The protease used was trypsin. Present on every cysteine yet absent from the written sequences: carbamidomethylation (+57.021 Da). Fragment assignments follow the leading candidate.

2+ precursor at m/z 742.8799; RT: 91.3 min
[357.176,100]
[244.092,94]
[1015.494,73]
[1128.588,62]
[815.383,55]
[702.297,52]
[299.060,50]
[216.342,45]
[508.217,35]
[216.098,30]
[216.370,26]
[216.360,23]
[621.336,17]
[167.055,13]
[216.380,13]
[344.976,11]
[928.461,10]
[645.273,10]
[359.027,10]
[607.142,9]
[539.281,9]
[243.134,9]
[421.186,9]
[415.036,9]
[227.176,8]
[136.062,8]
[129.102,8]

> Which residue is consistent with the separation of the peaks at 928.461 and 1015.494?
It works out to 87.033, which fits serine (S) (residue mass 87.032).

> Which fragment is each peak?
y4 421.186, y5 +S 508.217, y6 +H 645.273, y7 +G 702.297, y8 +I 815.383, y9 +I 928.461, y10 +S 1015.494, y11 +I 1128.588, y12^2 +I 621.336, b2 +NE 244.092, b3 +I 357.176, y1-18 129.102, b5-18 539.281, a2 216.098, int(II) 227.176, int(EI) 243.134

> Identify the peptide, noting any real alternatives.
{"NEIISIIGHSGCGK": "99%"}

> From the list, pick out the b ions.
b2 and b3.

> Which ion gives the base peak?
m/z 357.176 represents b3, namely the first 3 residues (NEI), charge 1+.

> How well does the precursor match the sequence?
The calculated m/z comes out at 742.8799, for an error of 0.0 ppm.

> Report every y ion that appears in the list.
y4, y5, y6, y7, y8, y9, y10, y11 and y12.